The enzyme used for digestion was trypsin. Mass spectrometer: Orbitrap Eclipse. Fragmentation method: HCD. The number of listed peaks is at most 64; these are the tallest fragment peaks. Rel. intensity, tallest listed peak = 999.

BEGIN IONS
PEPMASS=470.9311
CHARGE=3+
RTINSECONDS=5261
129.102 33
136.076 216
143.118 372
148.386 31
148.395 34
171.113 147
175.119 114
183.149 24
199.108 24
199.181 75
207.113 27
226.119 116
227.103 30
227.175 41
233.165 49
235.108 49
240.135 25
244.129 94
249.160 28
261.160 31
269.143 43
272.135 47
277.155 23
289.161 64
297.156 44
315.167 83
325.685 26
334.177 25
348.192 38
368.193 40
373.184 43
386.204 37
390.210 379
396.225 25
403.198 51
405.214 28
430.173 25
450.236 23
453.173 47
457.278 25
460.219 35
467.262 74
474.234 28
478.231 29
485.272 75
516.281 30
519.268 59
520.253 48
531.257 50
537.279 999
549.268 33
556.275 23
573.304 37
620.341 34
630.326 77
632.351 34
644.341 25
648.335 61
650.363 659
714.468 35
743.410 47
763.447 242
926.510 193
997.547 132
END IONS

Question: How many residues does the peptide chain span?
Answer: It contains 13 residues.

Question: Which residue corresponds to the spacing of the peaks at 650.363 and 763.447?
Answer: Measured gap 113.084 versus residue mass 113.084: a match to leucine or isoleucine (L/I).

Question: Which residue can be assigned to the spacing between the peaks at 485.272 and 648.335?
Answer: The difference is 163.063, which corresponds to tyrosine (Y), residue mass 163.063.

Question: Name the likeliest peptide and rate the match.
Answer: AVGSVAYLLFTNR (99%)

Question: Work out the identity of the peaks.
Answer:
136.076,imm. Y
143.118,a2
171.113,b2
175.119,y1
199.181,LL-CO internal
207.113,AY-CO internal
226.119,VGS-H2O internal
227.175,LL internal
233.165,LF-CO internal
235.108,AY internal
244.129,VGS internal
249.160,YL-CO internal
261.160,LF internal
269.143,y4++
272.135,y2-NH3
277.155,YL internal
289.161,y2
297.156,b4-H2O
315.167,b4
325.685,y5++
334.177,VAY internal
348.192,AYL internal
373.184,y3-NH3
390.210,y3
396.225,b5-H2O
457.278,a6
467.262,b6-H2O
485.272,b6
519.268,y4-H2O
520.253,y4-NH3
537.279,y4
620.341,a7
630.326,b7-H2O
632.351,y5-H2O
648.335,b7
650.363,y5
743.410,b8-H2O
763.447,y6
926.510,y7
997.547,y8

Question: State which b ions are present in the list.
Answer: b2, b4, b6 and b7.

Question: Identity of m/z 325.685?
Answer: m/z 325.685 is due to y5++, that is, the last 5 residues (LFTNR), charge 2+.

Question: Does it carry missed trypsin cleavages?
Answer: Zero missed sites.

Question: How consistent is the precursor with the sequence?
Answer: m/z (calc) = 470.9295; error = +3.4 ppm.